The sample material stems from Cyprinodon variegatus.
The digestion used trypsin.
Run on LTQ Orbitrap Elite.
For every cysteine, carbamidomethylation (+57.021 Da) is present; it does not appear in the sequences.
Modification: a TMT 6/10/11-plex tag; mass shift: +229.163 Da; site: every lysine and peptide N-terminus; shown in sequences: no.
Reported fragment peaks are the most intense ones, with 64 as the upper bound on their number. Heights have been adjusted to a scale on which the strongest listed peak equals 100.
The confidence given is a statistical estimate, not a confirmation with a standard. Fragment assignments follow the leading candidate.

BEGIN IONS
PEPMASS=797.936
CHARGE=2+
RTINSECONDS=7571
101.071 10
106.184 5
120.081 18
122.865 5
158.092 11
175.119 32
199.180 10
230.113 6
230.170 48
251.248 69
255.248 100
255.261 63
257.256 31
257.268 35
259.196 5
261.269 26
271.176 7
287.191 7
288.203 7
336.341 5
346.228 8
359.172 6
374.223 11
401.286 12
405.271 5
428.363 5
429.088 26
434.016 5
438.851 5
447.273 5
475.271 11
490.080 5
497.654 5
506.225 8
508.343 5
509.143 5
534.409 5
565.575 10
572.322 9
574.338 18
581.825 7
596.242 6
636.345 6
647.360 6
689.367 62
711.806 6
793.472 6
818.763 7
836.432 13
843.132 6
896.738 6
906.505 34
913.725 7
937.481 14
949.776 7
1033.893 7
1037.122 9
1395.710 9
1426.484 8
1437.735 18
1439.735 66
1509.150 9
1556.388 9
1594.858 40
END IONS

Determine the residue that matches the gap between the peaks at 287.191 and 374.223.
The match is serine (S): gap 87.032, residue mass 87.032.

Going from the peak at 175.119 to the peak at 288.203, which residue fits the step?
A difference of 113.084 is observed; it matches leucine or isoleucine (L/I), residue mass 113.084.

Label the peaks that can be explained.
689.37 b5, 230.17 intact tag, 1594.86 precursor, 906.51 y7, 175.12 y1, 120.08 imm F, 574.34 b4, 937.48 b7, 836.43 b6, 401.29 y3, 158.09 y1-NH3, 374.22 b2, 475.27 b3, 101.07 imm Q, 506.23 int FTQE, 346.23 a2, 288.20 y2, 271.18 y2-NH3, 287.19 b1, 259.20 a1, 447.27 a3

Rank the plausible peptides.
GSTVDFTQELIR, probability 0.99

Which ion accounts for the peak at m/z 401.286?
m/z 401.286 = y3; the last 3 residues (LIR), charge 1+.

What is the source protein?
Iron-sulfur cluster assembly 2 homolog, mitochondrial (A0A3Q2DJN3), residues 141 to 152.

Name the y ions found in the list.
y1, y2, y3 and y7.